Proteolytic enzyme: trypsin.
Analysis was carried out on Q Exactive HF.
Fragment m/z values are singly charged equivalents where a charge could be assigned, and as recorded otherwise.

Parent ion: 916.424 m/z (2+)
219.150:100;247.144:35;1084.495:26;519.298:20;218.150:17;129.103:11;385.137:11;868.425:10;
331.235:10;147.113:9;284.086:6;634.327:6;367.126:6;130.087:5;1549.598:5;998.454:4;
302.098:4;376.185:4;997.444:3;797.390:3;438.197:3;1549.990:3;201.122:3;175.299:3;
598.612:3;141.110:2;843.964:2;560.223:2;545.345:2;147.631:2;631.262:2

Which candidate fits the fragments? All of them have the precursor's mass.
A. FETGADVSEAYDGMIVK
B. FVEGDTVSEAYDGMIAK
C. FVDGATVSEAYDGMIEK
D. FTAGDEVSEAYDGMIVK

FVEGDTVSEAYDGMIAK, listed as B. Matched b and y ions: 1 for A, 10 for B, 2 for C and 1 for D.

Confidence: confident, 99%
Fragment ions:
ion	m/z
y1-18	129.10
y1-17	130.09
y1	147.11
y2-17	201.12
y2	218.15
a2	219.15
b2	247.14
int(EGD-18)	284.09
int(EGD)	302.10
y3	331.24
b3	376.19
y5	519.30
b6-18	631.26
y6	634.33
y7	797.39
y8	868.43
y10	1084.50